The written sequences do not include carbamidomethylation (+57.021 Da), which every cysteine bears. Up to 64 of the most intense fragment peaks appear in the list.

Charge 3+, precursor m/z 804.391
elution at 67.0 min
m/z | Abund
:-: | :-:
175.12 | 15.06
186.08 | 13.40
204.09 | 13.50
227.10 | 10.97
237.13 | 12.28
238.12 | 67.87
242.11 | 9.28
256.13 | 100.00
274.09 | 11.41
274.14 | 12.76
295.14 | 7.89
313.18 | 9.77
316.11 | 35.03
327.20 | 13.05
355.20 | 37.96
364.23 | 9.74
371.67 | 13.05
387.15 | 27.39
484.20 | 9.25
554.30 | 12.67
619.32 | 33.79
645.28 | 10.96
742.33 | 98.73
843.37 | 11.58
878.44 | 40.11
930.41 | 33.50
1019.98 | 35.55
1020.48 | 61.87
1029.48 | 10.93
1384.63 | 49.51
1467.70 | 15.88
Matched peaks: [(175.12, "y1 +R"), (645.28, "y5"), (742.33, "y6 +P"), (371.67, "y6 2+"), (843.37, "y7 +T"), (930.41, "y8 +S"), (1029.48, "y9 +V"), (1384.63, "y12 +PEE"), (1019.98, "y19 2+"), (274.14, "b3 +ATT"), (256.13, "b3-H2O"), (355.20, "b4-H2O"), (227.10, "internal PE"), (242.11, "internal PGS"), (313.18, "internal PSK"), (327.20, "internal KTP"), (554.30, "internal PGSPSK"), (1020.48, "y19 2+ M+1")]
Top hit: ATTVPGSPSKTPEEVSTPPEEDR, 90%
Modified residues: none
Calculated monoisotopic mass: 2410.1500 Da
Intensity explained: 65%
Backbone bonds with an ion: 9 of 22
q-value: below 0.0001
Residues whose order the peaks leave open: A1-T3, P5-T11, P12-E14, P19-D22

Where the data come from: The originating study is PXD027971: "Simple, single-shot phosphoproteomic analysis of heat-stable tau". Species listed for the study: Macaca mulatta and Rattus norvegicus. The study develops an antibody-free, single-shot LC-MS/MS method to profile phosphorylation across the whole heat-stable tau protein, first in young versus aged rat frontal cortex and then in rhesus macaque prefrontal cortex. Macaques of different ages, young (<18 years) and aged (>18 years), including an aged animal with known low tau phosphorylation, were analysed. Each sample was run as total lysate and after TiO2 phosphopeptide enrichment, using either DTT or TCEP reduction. Experimental condition: material: dorsolateral prefrontal cortex; time: 28.6 years of age; age group: aged; extract: heat-stable fraction, total lysate (unenriched). The digestion used trypsin. MS instrument: Q Exactive.